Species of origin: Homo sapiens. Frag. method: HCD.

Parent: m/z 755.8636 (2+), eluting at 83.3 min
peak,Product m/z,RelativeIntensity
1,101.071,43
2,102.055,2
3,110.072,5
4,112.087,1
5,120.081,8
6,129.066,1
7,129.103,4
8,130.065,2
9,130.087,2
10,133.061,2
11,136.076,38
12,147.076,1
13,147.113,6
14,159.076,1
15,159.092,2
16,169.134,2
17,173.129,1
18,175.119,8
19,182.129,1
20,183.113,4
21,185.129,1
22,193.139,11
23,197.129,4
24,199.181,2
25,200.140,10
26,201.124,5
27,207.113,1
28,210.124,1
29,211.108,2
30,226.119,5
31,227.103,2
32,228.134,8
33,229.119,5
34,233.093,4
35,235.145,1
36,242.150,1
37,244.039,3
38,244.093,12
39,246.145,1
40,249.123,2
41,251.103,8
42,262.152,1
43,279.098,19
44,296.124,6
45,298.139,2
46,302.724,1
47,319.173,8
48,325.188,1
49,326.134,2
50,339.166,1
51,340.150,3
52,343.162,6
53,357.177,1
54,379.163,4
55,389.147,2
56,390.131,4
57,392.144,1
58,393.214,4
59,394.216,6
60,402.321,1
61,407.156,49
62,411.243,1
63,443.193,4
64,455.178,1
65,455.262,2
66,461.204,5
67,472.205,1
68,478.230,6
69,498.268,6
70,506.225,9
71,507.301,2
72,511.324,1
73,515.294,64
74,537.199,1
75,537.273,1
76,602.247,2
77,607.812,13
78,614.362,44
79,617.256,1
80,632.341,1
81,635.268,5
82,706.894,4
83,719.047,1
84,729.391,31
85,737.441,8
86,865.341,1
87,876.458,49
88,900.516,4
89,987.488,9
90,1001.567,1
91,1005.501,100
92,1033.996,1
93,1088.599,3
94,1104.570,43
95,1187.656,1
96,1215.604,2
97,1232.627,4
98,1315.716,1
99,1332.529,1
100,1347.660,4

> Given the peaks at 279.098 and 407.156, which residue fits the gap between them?
The residue mass of glutamine (Q) is 128.059, which matches the gap of 128.058.

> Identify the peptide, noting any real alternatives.
YDQVEFDVPVGSR [very strong]

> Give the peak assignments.
y(9) 1005.501
y(5) 515.294
y(8) 876.458
b(3) 407.156
y(6) 614.362
y(10) 1104.570
Q immonium 101.071
Y immonium 136.076
y(7) 729.391
b(2) 279.098
y(11)-H2O 2+ 607.812
int DQ 244.093
int QV-CO 200.140
b(4) 506.225
y(9)-H2O 987.488
F immonium 120.081
y(3) 319.173
int QV 228.134
y(1) 175.119
a(2) 251.103
int DQV 343.162
a(4) 478.230
y(5)-NH3 498.268
int VE 229.119
int VE-CO 201.124
b(5) 635.268
int VP 197.129
a(3) 379.163
b(3)-NH3 390.131
y(12) 1347.660
y(11) 1232.627
E immonium 102.055
y(11)-NH3 1215.604
int VP-CO 169.134
int VE-H2O 211.108
b(3)-H2O 389.147
int DQVE 472.205
int QVE 357.177
y(2) 262.152
int EFD 392.144
R-NH3 immonium 112.087
b(5)-H2O 617.256
int QVE-H2O 339.166

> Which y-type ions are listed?
y1, y2, y3, y5, y6, y7, y8, y9, y10, y11 and y12.

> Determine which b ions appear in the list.
b2, b3, b4 and b5.

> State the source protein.
NADH dehydrogenase [ubiquinone] iron-sulfur protein 2, mitochondrial (NDUFS2, O75306), residues 311 to 323.